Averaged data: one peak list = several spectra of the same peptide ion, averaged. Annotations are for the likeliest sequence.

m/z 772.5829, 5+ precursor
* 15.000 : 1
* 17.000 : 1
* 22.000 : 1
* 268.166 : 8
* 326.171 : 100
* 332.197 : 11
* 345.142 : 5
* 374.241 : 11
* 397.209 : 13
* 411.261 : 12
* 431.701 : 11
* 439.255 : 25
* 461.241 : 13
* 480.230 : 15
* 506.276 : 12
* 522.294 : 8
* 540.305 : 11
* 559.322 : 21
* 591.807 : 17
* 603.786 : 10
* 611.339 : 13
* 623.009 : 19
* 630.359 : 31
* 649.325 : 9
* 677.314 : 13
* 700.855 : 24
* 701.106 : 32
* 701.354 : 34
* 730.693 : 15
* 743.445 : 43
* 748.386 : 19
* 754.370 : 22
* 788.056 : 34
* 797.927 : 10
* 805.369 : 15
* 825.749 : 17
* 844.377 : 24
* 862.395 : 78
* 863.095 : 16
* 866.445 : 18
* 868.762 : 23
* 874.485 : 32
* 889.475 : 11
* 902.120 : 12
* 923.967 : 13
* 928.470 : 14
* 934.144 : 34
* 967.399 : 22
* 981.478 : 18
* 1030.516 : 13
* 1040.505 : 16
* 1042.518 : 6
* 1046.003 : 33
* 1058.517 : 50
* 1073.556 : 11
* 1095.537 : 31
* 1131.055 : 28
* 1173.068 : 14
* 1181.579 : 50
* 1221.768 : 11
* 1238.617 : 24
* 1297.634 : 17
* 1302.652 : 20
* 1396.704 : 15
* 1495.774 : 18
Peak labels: y3 (374.24), y5 (559.32), y6 (630.36), y7 (743.45), y8 (874.49), y9(2+) (506.28), y11(2+) (591.81), y12 (1297.63), y12(2+) (649.33), y13 (1396.70), y14 (1495.77), y14(2+) (748.39), y15(2+) (797.93), y17(2+) (923.97), y18(2+) (981.48), y19(2+) (1046.00), y20(2+) (1095.54), y20(3+) (730.69), y21(2+) (1131.06), y21(3+) (754.37), y22(2+) (1181.58), y22(3+) (788.06), y23(3+) (825.75), y24(2+) (1302.65), y24(3+) (868.76), y26(3+) (934.14), b3 (332.20), b4 (461.24), b6 (677.31), y22-NH3(2+) (1173.07), internal-PVE (326.17), internal-PVEI (439.26), internal-PVPVE (522.29), internal-PVEIT (540.31), internal-PVEITA (611.34)
ID: FLAETDQ[Deamidated]GPVPVEITAVEDDHVVVDGNHMLAGQNLK
Certainty: secure
PTMs: deamidation on Q7
Matched intensity: 60%
Backbone bonds with an ion: 23 of 35
Species: Escherichia coli

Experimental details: The sample was obtained from Escherichia coli. Note that fragmentation was by HCD.